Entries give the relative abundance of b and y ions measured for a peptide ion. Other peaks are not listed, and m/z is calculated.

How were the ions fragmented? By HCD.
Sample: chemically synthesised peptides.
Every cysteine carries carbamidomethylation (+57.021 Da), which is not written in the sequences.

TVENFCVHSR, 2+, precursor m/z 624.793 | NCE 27
Mz 175.119 Int 900 "y1"
Mz 201.123 Int 6802 "b2"
Mz 262.151 Int 2400 "y2"
Mz 330.166 Int 1000 "b3"
Mz 399.210 Int 3999 "y3"
Mz 444.209 Int 1100 "b4"
Mz 498.278 Int 1400 "y4"
Mz 524.735 Int 7100 "y8^2+"
Mz 574.269 Int 1801 "y9^2+"
Mz 591.277 Int 700 "b5"
Mz 658.309 Int 4199 "y5"
Mz 751.308 Int 600 "b6"
Mz 805.377 Int 3501 "y6"
Mz 919.420 Int 5000 "y7"
Mz 987.435 Int 700 "b8"
Mz 1048.463 Int 10000 "y8"

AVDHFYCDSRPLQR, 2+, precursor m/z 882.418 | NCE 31
Mz 175.119 Int 900 "y1"
Mz 423.199 Int 600 "b4"
Mz 513.314 Int 1300 "y4"
Mz 570.267 Int 700 "b5"
Mz 597.788 Int 200 "y9^2+"
Mz 671.322 Int 300 "y10^2+"
Mz 731.333 Int 1000 "b12^2+"
Mz 733.330 Int 400 "b6"
Mz 739.852 Int 10000 "y11^2+"
Mz 756.448 Int 2700 "y6"
Mz 795.362 Int 200 "b13^2+"
Mz 797.365 Int 400 "y12^2+"
Mz 871.474 Int 200 "y7"
Mz 893.361 Int 200 "b7"
Mz 1008.388 Int 1801 "b8"
Mz 1194.568 Int 200 "y9"
Mz 1251.521 Int 500 "b10"
Mz 1589.717 Int 400 "b13"

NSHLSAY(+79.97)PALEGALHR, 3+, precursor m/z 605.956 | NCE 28
Mz 175.119 Int 1200 "y1"
Mz 277.164 Int 700 "y5^2+"
Mz 312.178 Int 1100 "y2"
Mz 339.141 Int 700 "b3"
Mz 341.685 Int 800 "y6^2+"
Mz 398.227 Int 2400 "y7^2+"
Mz 425.262 Int 1300 "y3"
Mz 427.166 Int 2100 "b7^2+"
Mz 452.225 Int 1200 "b4"
Mz 475.692 Int 1801 "b8^2+"
Mz 482.272 Int 2500 "y9^2+"
Mz 496.299 Int 900 "y4"
Mz 511.211 Int 1700 "b9^2+"
Mz 539.257 Int 1700 "b5"
Mz 553.320 Int 8198 "y5"
Mz 567.753 Int 600 "b10^2+"
Mz 603.787 Int 200 "y10^2+"
Mz 610.294 Int 1000 "b6"
Mz 660.785 Int 200 "b12^2+"
Mz 682.363 Int 10000 "y6"
Mz 682.822 Int 1000 "y12^2+"
Mz 739.364 Int 600 "y13^2+"
Mz 795.447 Int 3501 "y7"
Mz 807.893 Int 200 "y14^2+"
Mz 853.324 Int 6802 "b7"
Mz 866.484 Int 1100 "y8"
Mz 963.537 Int 1600 "y9"
Mz 1021.414 Int 6499 "b9"
Mz 1134.498 Int 900 "b10"